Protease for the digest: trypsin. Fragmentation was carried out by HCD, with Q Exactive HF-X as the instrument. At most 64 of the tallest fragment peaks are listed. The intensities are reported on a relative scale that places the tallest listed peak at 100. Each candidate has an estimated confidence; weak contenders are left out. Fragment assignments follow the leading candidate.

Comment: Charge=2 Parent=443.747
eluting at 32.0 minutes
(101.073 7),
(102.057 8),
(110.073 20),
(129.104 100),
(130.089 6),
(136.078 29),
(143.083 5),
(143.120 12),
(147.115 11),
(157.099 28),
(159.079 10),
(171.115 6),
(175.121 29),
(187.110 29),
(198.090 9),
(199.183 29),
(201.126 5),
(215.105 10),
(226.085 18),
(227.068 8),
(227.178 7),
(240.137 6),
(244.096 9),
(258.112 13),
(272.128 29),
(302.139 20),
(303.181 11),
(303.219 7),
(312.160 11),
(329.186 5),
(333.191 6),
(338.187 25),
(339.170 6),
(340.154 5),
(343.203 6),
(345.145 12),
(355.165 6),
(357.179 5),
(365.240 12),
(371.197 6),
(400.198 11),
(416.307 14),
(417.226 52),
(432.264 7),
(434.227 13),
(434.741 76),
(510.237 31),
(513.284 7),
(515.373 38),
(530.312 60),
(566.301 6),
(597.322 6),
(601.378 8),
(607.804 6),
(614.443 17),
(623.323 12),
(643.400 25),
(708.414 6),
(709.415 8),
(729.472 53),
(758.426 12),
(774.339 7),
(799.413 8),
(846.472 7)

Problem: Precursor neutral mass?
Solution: 885.479 Da [(m/z − 1.00728) × 2].

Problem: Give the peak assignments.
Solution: precursor-H2O++ = 434.741; y4 = 530.312; y3 = 417.226; y1 = 175.121; y5 = 643.400; b2-H2O = 226.085; y6 = 758.426; y3-NH3 = 400.198; y2 = 303.181; b2 = 244.096; b2-NH3 = 227.068; y4-NH3 = 513.284; a1 = 101.073; b3-H2O = 339.170; b5-H2O = 566.301; b3 = 357.179; a3 = 329.186; b3-NH3 = 340.154

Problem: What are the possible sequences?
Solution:
1. QDILNQR [0.99]
Likely co-fragmented peptide: GVDVVIRK [z=2] - y1 = 147.115; b2 = 157.099; b3 = 272.128; y2 = 303.219; b4 = 371.197; y3 = 416.307; y4 = 515.373; y5 = 614.443; y6 = 729.472